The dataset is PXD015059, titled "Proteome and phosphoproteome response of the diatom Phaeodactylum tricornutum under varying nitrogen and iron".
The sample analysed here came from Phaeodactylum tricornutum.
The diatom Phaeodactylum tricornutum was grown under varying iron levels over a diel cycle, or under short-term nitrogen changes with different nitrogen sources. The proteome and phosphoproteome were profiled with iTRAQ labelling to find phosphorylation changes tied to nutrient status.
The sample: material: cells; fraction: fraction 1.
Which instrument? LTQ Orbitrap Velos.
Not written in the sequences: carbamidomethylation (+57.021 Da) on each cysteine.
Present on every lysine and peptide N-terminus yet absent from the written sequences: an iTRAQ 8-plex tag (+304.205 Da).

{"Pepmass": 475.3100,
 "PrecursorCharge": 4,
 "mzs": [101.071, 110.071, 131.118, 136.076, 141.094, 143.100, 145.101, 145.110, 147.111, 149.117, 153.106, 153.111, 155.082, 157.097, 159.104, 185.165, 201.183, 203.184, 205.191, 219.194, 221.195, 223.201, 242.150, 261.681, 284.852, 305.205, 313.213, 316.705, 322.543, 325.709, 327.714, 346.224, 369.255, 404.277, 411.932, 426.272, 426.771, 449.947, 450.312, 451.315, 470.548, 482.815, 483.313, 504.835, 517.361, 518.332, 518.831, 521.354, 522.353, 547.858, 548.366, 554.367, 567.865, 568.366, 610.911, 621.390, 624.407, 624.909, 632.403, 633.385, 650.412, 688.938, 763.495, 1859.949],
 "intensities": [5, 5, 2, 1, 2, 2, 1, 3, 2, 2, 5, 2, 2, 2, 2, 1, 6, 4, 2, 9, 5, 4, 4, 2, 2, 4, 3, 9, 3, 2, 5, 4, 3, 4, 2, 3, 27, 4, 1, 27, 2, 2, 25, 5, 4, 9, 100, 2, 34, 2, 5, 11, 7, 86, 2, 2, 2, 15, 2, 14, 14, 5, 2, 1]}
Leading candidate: KDIAVIQAK
How sure: 99%
Other candidates: n/a
Elemental formula: C65[13C]21H152N21[15N]3O22
Calculated mass: 1897.2129 Da
Mass error: -1.0 ppm
Matched intensity: 70%
Bond coverage: 8 of 8
Order taken from the database: none
Annotated peaks: 101.07 -> imm. Q | 242.15 -> internal IQ | 261.68 -> y2^2 | 325.71 -> y3^2 | 369.26 -> b1^2 | 426.77 -> b2^2 | 451.32 -> y1 | 483.31 -> b3^2 | 518.83 -> b4^2 | 522.35 -> y2 | 568.37 -> b5^2 | 624.91 -> b6^2 | 632.40 -> y3-H2O | 633.39 -> y3-NH3 | 650.41 -> y3 | 688.94 -> b7^2 | 763.50 -> y4